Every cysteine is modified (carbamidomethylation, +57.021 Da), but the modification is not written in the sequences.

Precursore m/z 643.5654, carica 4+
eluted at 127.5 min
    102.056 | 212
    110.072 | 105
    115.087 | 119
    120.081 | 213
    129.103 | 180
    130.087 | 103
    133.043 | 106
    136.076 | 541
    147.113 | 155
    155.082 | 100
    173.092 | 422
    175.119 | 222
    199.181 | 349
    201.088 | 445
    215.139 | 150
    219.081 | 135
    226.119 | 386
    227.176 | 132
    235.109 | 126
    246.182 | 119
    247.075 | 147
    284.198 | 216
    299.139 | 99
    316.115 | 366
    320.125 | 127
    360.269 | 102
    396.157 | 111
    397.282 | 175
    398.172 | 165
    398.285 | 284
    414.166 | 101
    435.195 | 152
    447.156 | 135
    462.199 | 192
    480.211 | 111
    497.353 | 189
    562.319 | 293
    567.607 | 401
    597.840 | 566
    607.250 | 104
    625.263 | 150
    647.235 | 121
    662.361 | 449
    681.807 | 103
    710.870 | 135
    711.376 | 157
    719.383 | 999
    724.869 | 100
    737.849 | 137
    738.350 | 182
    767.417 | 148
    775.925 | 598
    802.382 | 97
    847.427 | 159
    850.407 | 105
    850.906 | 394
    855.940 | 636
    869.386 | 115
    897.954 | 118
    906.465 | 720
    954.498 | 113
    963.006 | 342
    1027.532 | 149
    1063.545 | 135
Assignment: AEDMAELTCLNEASVLHNLRER, probability 99%
PTMs: only the fixed ones
Monoisotopic mass: 2570.2217 Da
From protein: Myosin-14 (MYH14, Q7Z406)
Position in protein: 107-128
Precursor neutral mass: 2570.232 Da
Order taken from the database: A1-E2, S14-E21
Annotation: 719.383 -> y12++ | 906.465 -> y15++ | 855.940 -> y14++ | 775.925 -> y13++ | 597.840 -> y10++ | 662.361 -> y11++ | 201.088 -> b2+ | 173.092 -> a2+ | 316.115 -> b3+ | 963.006 -> y16++ | 562.319 -> y9++ | 175.119 -> y1+ | 102.056 -> immonium E | 847.427 -> y14-NH3++ | 711.376 -> y12-NH3++ isotope | 215.139 -> int. LT | 1027.532 -> y17++ | 767.417 -> y13-NH3++ | 247.075 -> int. DM | 447.156 -> b4+ | 219.081 -> int. DM-CO | 710.870 -> y12-NH3++ | 647.235 -> b6+ | 897.954 -> y15-NH3++ | 954.498 -> y16-NH3++ | 133.043 -> immonium C(cam) | 110.072 -> immonium H

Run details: Sample species: Homo sapiens. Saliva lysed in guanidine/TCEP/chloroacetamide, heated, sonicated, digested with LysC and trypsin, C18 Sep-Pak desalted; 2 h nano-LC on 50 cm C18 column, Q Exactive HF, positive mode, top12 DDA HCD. Experimental condition: material: stimulated saliva; extract: LysC and trypsin digest; method: nano-LC C18 reversed phase, Q Exactive HF, top12 DDA HCD. Proteolysis was carried out with trypsin. Fragmentation was carried out by HCD.